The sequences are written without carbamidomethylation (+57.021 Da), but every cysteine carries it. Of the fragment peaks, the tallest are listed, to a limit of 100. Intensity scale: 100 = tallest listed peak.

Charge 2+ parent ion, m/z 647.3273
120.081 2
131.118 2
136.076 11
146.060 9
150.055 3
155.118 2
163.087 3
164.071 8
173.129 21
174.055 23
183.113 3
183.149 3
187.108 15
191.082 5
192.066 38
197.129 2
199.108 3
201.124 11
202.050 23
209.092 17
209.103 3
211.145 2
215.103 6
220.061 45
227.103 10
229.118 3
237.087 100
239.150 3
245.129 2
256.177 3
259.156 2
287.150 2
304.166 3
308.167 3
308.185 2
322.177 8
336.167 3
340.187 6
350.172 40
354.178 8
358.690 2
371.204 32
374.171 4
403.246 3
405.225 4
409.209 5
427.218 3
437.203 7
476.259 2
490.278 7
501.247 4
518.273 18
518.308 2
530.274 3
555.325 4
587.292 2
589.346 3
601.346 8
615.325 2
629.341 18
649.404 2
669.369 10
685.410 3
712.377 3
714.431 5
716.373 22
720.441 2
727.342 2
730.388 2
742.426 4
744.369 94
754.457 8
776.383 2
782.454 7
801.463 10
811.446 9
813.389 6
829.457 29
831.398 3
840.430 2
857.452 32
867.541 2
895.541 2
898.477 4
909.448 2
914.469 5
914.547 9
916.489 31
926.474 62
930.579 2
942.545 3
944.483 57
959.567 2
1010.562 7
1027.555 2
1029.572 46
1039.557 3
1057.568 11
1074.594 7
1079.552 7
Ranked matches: {"DVRFPELSLW[Dioxidation]": "90%"}
Modified residues: dioxidation on W10 | Matched intensity: 66% | Backbone bonds with an ion: 8 of 9 | Protein: Nitrilase and fragile histidine triad fusion protein NitFhit (nft-1, O76463) | Position in protein: 171-180 | Protein's organism: Caenorhabditis elegans | Precursor neutral mass: 1292.640 Da | Order taken from the database: D1-V2
Matched peaks: 237.087 y1; 350.172 y2; 437.203 y3; 776.383 y6; 1079.552 y8; 215.103 b2; 371.204 b3; 518.273 b4; 615.325 b5; 308.167 b5²⁺; 744.369 b6; 857.452 b7; 944.483 b8; 1057.568 b9; 354.178 b3-NH3; 501.247 b4-NH3; 727.342 b6-NH3; 840.430 b7-NH3; 926.474 b8-H2O; 1039.557 b9-H2O; 187.108 a2; 490.278 a4; 716.373 a6; 829.457 a7; 916.489 a8; 1029.572 a9; 173.129 int(LS-CO); 183.113 int(LS-H2O); 199.108 int(PE-CO); 201.124 int(LS); 209.092 int(PE-H2O); 227.103 int(PE); 245.129 int(FP); 256.177 int(VR); 322.177 int(PEL-H2O); 340.187 int(PEL); 374.171 int(FPE); 403.246 int(VRF); 427.218 int(PELS); 530.274 int(RFPE); 120.081 immonium F

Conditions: The sample was obtained from Caenorhabditis elegans. Conditions of this sample: strain: syp-4::ha(ie29); gfp::cosa-1(meIs8); genotype: HA-tagged SYP-4, GFP-tagged COSA-1; material: meiotic nuclei from germline; time: young adult (48 hours after L1); medium: peptone-enriched nematode growth medium with E. coli OP50; treatment: bait: anti-HA antibody (SYP-4::HA); extract: anti-HA immunoprecipitation, in-gel digestion. Proteolysis was carried out with chymotrypsin.